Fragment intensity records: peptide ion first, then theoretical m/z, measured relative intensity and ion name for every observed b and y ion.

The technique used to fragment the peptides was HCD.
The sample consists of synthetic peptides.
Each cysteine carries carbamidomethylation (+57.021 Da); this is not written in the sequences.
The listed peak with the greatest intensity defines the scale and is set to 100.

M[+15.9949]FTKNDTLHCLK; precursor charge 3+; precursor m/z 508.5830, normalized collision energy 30
{147.113, 100} y1
{260.197, 15} y2
{279.147, 37} y4^2
{295.111, 6} b2
{335.689, 7} y5^2
{386.213, 20} y6^2
{420.228, 32} y3
{500.748, 8} y8^2
{552.761, 8} b9^2
{557.286, 85} y4
{564.795, 24} y9^2
{615.319, 64} y10^2
{638.297, 6} b5
{670.370, 22} y5
{688.853, 19} y11^2
{771.418, 18} y6
{854.371, 8} b7
{886.445, 8} y7
{1000.488, 20} y8

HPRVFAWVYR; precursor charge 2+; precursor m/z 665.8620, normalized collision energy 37
{175.119, 100} y1
{235.119, 31} b2
{338.182, 10} y2
{447.740, 13} b7^2
{497.275, 7} b8^2
{548.806, 36} y8^2
{597.333, 65} y9^2
{623.330, 9} y4
{694.367, 18} y5
{708.394, 15} b6
{841.436, 37} y6
{894.473, 31} b7
{940.504, 45} y7
{993.542, 18} b8
{1156.605, 8} b9

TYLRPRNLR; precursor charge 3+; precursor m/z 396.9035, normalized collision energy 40
{175.119, 100} y1
{265.118, 22} b2
{288.203, 13} y2
{328.204, 38} y5^2
{402.246, 18} y3
{462.796, 12} y7^2